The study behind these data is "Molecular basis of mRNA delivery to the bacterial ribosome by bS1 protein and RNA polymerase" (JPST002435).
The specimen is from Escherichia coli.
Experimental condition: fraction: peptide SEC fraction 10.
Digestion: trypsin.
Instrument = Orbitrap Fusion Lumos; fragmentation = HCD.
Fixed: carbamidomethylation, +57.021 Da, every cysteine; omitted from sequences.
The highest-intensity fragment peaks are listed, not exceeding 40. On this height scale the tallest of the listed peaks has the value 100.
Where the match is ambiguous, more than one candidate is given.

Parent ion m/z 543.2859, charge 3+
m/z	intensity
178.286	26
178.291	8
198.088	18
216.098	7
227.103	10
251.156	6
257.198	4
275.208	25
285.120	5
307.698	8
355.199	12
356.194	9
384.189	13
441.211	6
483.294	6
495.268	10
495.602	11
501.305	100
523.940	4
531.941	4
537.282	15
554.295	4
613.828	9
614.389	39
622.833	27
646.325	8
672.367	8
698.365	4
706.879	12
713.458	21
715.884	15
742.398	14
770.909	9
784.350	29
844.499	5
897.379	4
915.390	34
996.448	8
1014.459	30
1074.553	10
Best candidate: SGAS[-18.0106]VGIDDMVIPEKK (confidence 85%) / another sequence or form (confidence 15%)
Calculated mass: 1626.8287 Da
Matched intensity: 89%
Backbone bonds with an ion: 12 of 15
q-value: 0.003
From protein: DNA-directed RNA polymerase subunit beta' (rpoC, P0A8T8)
Location: 635-650
Precursor neutral mass: 1626.836 Da
Order taken from the database: P13-E14
What each peak is:
- y2+ +KK, 275.208
- y4+ +PE, 501.305
- y4++, 251.156
- y5+ +I, 614.389
- y5++, 307.698
- y6+ +V, 713.458
- y7+ +M, 844.499
- y9+ +DD, 1074.553
- y11++ +GI, 622.833
- y12++ +V, 672.367
- y13++ +S[-18.0106], 706.879
- y14++ +A, 742.398
- y14+++, 495.268
- y15++ +G, 770.909
- b3+ +SGA, 216.098
- b4+ +S[-18.0106], 285.120
- b5+ +V, 384.189
- b6+ +G, 441.211
- b7+ +I, 554.295
- b9+ +DD, 784.350
- b10+ +M, 915.390
- b11+ +V, 1014.459
- y2-H2O+, 257.198
- y4-H2O+, 483.294
- y11-H2O++, 613.828
- y13-NH3++, 698.365
- b3-H2O+, 198.088
- b10-H2O+, 897.379
- b11-H2O+, 996.448
- a5+, 356.194
- prec-H2O+++, 537.282
- internal-PE, 227.103
- internal-PEK, 355.199
- y14+++ isotope, 495.602